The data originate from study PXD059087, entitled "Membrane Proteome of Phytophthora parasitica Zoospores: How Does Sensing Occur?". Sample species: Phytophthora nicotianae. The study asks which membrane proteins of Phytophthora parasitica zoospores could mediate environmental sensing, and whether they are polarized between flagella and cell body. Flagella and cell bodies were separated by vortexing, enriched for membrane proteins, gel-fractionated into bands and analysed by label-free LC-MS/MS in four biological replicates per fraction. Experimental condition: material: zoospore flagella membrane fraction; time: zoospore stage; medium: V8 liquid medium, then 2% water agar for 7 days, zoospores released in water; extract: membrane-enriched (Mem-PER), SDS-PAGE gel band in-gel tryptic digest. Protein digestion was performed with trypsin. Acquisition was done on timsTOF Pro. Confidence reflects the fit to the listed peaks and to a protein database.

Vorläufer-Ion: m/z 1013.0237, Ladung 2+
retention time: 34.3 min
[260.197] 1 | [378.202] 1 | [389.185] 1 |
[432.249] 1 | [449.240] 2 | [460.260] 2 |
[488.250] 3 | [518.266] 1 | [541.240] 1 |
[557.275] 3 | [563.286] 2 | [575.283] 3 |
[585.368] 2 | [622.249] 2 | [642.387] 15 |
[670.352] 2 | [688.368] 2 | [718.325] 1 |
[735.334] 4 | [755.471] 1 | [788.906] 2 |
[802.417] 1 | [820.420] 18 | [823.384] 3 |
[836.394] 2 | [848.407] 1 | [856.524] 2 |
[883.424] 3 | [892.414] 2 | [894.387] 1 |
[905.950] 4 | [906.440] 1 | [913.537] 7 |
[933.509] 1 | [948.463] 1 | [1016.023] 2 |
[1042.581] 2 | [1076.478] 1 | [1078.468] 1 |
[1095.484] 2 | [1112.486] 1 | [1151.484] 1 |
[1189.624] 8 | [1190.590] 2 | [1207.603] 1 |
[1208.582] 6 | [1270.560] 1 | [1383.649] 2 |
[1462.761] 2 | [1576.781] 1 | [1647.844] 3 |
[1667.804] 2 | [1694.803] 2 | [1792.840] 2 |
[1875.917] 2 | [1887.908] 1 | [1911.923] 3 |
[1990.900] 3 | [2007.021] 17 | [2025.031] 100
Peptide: ITYANGDTFEGTIGPDLLK (confident)
Mods: none; Calculated mass: 2024.0102 Da; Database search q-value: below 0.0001; Neutral mass: 2024.033 Da; Stretches of unproven order: G6-D7, P15-L17, L18-K19
Peak annotations: {"260.197": "y2 +LK", "585.368": "y5 +PDL", "642.387": "y6 +G", "755.471": "y7 +I", "856.524": "y8 +T", "913.537": "y9 +G", "1042.581": "y10 +E", "1189.624": "y11 +F", "1462.761": "y14 +GDT", "1576.781": "y15 +N", "788.906": "y15++", "1647.844": "y16 +A", "905.950": "y17++ +Y", "1911.923": "y18 +T", "378.202": "b3 +ITY", "449.240": "b4 +A", "563.286": "b5 +N", "735.334": "b7 +GD", "836.394": "b8 +T", "1112.486": "b10 +FE", "1270.560": "b12 +GT", "1383.649": "b13 +I", "1792.840": "y17-H2O", "1095.484": "b10-NH3", "1151.484": "b11-H2O", "2025.031": "p"}